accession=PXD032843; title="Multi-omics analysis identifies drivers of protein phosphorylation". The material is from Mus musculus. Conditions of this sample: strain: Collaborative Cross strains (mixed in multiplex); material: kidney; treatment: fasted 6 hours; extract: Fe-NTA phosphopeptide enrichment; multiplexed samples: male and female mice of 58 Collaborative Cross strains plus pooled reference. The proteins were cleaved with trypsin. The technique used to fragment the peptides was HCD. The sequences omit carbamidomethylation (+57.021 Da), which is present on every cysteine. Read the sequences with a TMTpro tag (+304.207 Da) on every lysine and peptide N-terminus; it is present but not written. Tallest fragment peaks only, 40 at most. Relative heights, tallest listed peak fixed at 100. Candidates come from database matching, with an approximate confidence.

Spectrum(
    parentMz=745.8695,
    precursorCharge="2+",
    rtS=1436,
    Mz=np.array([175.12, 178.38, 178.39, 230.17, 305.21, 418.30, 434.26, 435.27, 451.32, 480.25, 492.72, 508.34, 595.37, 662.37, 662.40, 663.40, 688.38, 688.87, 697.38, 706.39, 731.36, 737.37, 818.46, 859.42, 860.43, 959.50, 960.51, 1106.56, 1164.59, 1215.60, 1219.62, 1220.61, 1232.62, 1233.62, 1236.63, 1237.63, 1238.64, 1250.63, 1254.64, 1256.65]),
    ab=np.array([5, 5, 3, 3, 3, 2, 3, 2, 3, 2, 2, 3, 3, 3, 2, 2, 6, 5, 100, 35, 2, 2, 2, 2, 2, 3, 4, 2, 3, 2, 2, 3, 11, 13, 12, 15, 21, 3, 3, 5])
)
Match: ENNS[+79.9663]QVFLR
Confidence: probable
Modifications: phosphorylation on S4
Calculated monoisotopic mass: 1489.7251 Da
Error: -0.4 ppm
Intensity explained: 9%
Bond coverage: 4 of 8
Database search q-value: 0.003
Protein match: Organic solute transporter subunit beta (Slc51b, Q80WK2)
Residues: 85-93
Observed mass: 1489.724 Da
Residues whose order the peaks leave open: N2-S4, Q5-V6, F7-L8
Peak labels: [(175.12, "y1+"), (305.21, "whole tag"), (434.26, "b1+"), (435.27, "y3+"), (480.25, "y8-H3PO4++"), (662.40, "y5+"), (731.36, "b4-H3PO4+"), (859.42, "b5-H3PO4+"), (959.50, "y8-H3PO4+"), (960.51, "y8-H3PO4+ isotope")]